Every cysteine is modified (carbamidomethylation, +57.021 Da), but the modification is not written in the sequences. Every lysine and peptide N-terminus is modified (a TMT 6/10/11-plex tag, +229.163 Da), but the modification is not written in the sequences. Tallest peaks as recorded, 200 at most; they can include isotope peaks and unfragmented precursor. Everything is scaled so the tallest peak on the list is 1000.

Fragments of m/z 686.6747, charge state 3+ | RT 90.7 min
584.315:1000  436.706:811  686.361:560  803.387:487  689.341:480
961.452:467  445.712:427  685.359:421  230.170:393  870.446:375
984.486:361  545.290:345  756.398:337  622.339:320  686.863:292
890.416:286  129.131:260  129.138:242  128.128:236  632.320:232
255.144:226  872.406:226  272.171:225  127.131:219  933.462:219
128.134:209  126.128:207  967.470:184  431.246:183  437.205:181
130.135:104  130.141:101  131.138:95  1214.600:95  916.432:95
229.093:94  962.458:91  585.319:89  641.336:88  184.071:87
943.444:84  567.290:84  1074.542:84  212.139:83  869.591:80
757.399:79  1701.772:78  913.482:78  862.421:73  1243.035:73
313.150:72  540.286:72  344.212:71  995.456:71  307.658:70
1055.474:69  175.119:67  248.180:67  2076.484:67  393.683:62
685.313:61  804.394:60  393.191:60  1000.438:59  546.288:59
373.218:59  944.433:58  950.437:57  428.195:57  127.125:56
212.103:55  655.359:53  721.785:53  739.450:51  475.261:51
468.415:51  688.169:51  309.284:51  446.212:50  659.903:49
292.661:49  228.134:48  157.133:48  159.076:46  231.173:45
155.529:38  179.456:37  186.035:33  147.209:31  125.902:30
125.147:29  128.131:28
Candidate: NSNSGNSALNNATPNTPR (confident)
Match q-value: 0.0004; Protein: Myocardin-related transcription factor B (MRTFB, Q9ULH7); Location: 355-372; Species: Homo sapiens; Order not shown by the fragments: A12-T13, P14-N15
Ions assigned:
126.128 tag reporter
127.125 tag reporter
127.131 tag reporter
128.128 tag reporter
128.131 tag reporter
128.134 tag reporter
129.131 tag reporter
129.138 tag reporter
130.135 tag reporter
130.141 tag reporter
131.138 tag reporter
159.076 internal-SA
175.119 y1
212.103 internal-PN
228.134 internal-LN
229.093 internal-NN
230.170 cleaved tag
231.173 cleaved tag isotope
255.144 y2-NH3
272.171 y2
292.661 y5++
313.150 internal-TPN
344.212 b1
373.218 y3
431.246 b2
540.286 y10-H2O++
545.290 b3
567.290 y5-NH3
584.315 y5
585.319 y5 isotope
632.320 b4
689.341 b5
756.398 y7
757.399 y7 isotope
803.387 b6
804.394 b6 isotope
862.421 a7
870.446 y8
872.406 b7-H2O
890.416 b7
933.462 a8
943.444 b8-H2O
944.433 b8-NH3
961.452 b8
962.458 b8 isotope
984.486 y9
1074.542 b9

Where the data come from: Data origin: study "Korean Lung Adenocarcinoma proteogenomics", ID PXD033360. The biological source of the sample is Homo sapiens. The sample: material: lung tissue; clinical group: never-smoker lung adenocarcinoma without EGFR or ALK alteration; extract: tryptic peptides, high-pH reversed-phase fraction, global proteome; fraction: 20. Peptides were generated by digestion with trypsin. The instrument was Q Exactive, and the fragmentation method was HCD.